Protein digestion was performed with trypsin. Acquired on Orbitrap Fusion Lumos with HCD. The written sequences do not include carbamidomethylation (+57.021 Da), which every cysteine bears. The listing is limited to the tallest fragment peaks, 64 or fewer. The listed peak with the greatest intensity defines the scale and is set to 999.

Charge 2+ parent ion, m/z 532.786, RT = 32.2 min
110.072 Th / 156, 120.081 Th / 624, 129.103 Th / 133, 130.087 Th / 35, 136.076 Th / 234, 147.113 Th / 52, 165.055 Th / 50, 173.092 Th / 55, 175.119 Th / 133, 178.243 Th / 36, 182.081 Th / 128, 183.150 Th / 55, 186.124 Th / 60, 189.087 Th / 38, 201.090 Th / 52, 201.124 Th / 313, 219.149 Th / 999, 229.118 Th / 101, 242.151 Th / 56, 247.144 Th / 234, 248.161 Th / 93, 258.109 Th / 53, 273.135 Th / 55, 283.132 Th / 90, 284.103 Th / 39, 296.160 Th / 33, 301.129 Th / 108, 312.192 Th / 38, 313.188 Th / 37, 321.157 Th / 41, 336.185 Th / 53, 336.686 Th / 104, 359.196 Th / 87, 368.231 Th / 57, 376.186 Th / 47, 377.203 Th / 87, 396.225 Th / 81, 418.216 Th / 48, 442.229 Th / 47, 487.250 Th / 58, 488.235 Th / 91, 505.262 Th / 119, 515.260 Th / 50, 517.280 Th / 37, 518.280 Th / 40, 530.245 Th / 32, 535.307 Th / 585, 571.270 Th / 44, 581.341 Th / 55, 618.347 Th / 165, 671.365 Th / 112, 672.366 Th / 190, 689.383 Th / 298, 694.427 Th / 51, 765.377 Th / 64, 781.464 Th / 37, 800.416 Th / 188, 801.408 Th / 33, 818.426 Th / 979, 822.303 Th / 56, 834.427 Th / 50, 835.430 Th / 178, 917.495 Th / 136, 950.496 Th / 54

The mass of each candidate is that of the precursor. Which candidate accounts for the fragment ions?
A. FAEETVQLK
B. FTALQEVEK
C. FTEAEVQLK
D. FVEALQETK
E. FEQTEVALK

Candidate D, FVEALQETK. The matched b and y ions number 2 for A, 2 for B, 2 for C, 10 for D and 2 for E.

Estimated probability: 0.99
Interpreted peaks: {"120.081": "F immonium", "129.103": "y(1)-H2O", "130.087": "y(1)-NH3", "147.113": "y(1)", "201.124": "internal-VE-CO", "219.149": "a(2)", "229.118": "internal-VE", "242.151": "internal-LQ", "247.144": "b(2)", "248.161": "y(2)", "258.109": "internal-QE", "313.188": "internal-ALQ", "359.196": "y(3)-H2O", "376.186": "b(3)", "377.203": "y(3)", "442.229": "internal-EALQ", "487.250": "y(4)-H2O", "488.235": "y(4)-NH3", "505.262": "y(4)", "618.347": "y(5)", "689.383": "y(6)", "800.416": "y(7)-H2O", "818.426": "y(7)", "917.495": "y(8)"}